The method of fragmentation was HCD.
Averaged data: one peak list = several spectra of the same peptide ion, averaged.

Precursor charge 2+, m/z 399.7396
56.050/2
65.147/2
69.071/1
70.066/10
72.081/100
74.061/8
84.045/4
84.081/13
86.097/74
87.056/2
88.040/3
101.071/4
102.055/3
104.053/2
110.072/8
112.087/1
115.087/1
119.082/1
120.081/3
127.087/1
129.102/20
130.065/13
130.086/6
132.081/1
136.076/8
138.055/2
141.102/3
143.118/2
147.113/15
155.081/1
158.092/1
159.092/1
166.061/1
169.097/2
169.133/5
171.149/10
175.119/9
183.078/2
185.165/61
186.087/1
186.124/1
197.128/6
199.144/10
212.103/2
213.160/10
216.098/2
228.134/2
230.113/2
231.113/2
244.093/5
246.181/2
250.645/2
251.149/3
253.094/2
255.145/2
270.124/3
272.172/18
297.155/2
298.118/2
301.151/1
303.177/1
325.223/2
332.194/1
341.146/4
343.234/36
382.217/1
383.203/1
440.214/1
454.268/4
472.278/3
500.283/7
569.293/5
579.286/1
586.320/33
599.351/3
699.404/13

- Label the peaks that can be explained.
  147.113 y1 | 246.181 y2 | 343.234 y3 | 472.278 y4 | 586.320 y5 | 699.404 y6 | 213.160 b2 | 129.102 y1-H2O | 130.086 y1-NH3 | 325.223 y3-H2O | 454.268 y4-H2O | 569.293 y5-NH3 | 185.165 a2 | 169.133 int(PV-CO) | 197.128 int(PV) | 216.098 int(NE-CO) | 228.134 int(IN) | 244.093 int(NE) | 341.146 int(NEP) | 440.214 int(NEPV) | 70.066 Imm-P | 72.081 Imm-V | 84.045 Imm-E-H2O | 84.081 Imm-K-NH3 | 86.097 Imm-L/I | 87.056 Imm-N | 102.055 Imm-E

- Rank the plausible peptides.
  VINEPVK
Probability correct: 0.99
Other contenders: n/a

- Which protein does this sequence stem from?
  Probable L,D-transpeptidase YnhG (ynhG, P76193), residues 232 to 238.

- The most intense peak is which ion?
  m/z 72.081 is identified as Imm-V, representing the immonium ion of valine.